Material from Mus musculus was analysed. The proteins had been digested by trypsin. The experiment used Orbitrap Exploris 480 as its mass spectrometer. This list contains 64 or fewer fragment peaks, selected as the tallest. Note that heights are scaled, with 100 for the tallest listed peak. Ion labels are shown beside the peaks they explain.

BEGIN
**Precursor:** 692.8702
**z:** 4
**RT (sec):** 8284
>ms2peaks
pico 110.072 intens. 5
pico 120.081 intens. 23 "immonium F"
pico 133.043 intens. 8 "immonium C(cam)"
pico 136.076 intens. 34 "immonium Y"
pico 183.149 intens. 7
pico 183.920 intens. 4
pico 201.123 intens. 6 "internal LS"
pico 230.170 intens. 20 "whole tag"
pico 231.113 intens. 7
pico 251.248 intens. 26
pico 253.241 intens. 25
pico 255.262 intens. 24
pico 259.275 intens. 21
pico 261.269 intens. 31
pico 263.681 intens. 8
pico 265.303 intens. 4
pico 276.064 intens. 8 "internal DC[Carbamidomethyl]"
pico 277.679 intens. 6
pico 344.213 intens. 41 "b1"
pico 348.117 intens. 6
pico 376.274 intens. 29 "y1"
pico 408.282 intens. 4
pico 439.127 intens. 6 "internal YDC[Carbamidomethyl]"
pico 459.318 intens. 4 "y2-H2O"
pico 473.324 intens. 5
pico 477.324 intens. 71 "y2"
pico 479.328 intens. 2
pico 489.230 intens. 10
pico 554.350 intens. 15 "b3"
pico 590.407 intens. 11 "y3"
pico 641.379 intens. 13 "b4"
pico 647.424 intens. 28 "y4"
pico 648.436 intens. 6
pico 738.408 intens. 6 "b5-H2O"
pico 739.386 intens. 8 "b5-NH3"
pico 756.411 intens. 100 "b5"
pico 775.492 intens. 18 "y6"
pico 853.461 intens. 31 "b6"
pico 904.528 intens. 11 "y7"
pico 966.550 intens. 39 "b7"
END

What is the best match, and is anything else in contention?
[TMT6plex]-NPLSDPLYDC[Carbamidomethyl]IFTVEGAGLTK[TMT6plex]
Estimated confidence: 0.99